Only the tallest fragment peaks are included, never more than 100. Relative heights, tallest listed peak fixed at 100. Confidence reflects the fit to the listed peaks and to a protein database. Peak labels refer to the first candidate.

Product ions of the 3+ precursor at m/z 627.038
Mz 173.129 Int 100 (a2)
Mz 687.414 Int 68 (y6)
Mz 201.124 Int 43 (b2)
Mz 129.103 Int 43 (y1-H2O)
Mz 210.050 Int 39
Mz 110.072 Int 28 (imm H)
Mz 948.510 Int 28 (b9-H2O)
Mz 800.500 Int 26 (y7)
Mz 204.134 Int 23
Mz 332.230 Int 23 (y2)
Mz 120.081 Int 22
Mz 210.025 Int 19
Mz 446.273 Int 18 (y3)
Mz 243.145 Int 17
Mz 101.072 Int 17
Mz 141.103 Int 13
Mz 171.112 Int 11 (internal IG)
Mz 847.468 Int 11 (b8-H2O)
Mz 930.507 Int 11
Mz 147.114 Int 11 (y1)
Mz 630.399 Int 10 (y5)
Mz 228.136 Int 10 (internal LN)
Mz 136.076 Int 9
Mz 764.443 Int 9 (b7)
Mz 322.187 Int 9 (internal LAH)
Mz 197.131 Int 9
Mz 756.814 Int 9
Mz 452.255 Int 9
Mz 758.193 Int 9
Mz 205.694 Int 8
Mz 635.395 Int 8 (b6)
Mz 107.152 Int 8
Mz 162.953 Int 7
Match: TVLAHLETTIIGALNK(cam)K
Confidence: favoured, 75%

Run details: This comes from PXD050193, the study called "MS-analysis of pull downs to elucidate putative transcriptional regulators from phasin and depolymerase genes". Sample from Cupriavidus necator H16. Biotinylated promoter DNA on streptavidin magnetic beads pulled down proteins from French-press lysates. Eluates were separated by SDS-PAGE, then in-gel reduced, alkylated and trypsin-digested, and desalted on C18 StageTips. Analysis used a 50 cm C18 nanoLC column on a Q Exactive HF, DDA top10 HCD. Sample conditions: strain: Re2058/pCB113 (derived from H16); material: promoter pull-down eluate from crude protein extract; medium: mineral salts medium with canola oil and urea; treatment: promoter DNA pull-down. Protein digestion was performed with trypsin. The mass spectrometer was Q Exactive HF. These are deconvoluted peaks, so an ion of higher charge, the precursor included, can appear at its 1+ m/z.